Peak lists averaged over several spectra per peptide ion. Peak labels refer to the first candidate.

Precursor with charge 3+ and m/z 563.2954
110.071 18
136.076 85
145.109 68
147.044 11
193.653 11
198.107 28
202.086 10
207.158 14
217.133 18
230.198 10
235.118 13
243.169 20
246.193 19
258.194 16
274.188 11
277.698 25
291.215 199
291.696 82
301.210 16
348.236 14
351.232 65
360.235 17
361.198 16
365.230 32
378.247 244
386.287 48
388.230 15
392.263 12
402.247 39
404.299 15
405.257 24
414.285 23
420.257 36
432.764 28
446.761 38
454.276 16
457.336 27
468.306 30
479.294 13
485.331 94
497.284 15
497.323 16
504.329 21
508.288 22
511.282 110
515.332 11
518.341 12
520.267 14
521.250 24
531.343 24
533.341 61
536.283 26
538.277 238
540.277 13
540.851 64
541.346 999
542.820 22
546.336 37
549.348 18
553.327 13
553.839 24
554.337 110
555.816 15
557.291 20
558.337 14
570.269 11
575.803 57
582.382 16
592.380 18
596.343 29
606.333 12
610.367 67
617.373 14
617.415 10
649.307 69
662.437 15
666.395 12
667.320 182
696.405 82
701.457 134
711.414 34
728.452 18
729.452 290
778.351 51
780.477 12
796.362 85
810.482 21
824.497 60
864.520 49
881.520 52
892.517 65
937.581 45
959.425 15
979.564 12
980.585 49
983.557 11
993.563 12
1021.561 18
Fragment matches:
291.215 y1 +K[iTRAQ4plex]
378.247 y2 +S
538.277 y3 +C[Carbamidomethyl]
667.320 y4 +E
796.362 y5 +E
959.425 y6 +Y
301.210 b1 +[iTRAQ4plex]-R
485.331 b3 +IA
243.169 b3^2
582.382 b4 +P
291.696 b4^2
729.452 b5 +F
365.230 b5^2
892.517 b6 +Y
446.761 b6^2
1021.561 b7 +E
511.282 b7^2
575.803 b8^2 +E
274.188 y1-NH3
360.235 y2-H2O
520.267 y3-H2O
521.250 y3-NH3
649.307 y4-H2O
778.351 y5-H2O
468.306 b3-NH3
457.336 a3
701.457 a5
864.520 a6
993.563 a7
557.291 precursor-H2O^3
136.076 Imm-Y
145.109 whole tag
Likeliest peptide: [iTRAQ4plex]-RIAPFYEEC[Carbamidomethyl]SK[iTRAQ4plex] (confident, 99%)
Mods: an iTRAQ 4-plex tag on the N-terminus, carbamidomethylation on C9 and an iTRAQ 4-plex tag on K11
Calculated monoisotopic mass: 1686.8643 Da
Explained intensity: 47%
Source protein: Thioredoxin 1 (TRX1, Q7KQL8)
Residues: 35-45
Protein's organism: Plasmodium falciparum
Stretches of unproven order: I2-A3

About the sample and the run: The sample comes from Plasmodium falciparum. The method of fragmentation was HCD.